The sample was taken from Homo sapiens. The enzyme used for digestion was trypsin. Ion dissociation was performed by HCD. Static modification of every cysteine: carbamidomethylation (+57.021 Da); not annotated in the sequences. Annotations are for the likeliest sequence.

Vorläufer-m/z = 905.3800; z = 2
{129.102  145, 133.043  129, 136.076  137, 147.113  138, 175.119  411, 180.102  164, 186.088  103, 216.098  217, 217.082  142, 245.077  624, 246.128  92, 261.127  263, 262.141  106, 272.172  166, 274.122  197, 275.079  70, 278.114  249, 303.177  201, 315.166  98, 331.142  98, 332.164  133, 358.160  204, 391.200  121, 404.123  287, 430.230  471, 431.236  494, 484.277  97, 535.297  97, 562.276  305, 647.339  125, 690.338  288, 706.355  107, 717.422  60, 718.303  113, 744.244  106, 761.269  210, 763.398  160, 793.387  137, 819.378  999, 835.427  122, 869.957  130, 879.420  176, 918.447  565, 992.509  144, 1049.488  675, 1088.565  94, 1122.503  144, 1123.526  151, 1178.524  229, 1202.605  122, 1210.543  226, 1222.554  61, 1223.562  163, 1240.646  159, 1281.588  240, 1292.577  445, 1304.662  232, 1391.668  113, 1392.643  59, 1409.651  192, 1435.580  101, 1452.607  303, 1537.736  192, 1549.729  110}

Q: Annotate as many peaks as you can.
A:
175.119 y1
303.177 y2
431.236 y3
562.276 y4
690.338 y5
819.378 y6
918.447 y7
1049.488 y8
1178.524 y9
1292.577 y10
1452.607 y11
245.077 b2
358.160 b3
761.269 b6
1435.580 y11-NH3
718.303 y11-NH3++
744.244 b6-NH3
217.082 a2
246.128 internal-IC-CO
274.122 internal-IC
275.079 internal-CN
404.123 internal-CNE
133.043 imm C(cam)

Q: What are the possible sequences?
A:
1. DEICNEMVEQMQQR | 0.99

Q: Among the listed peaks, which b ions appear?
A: b2, b3 and b6.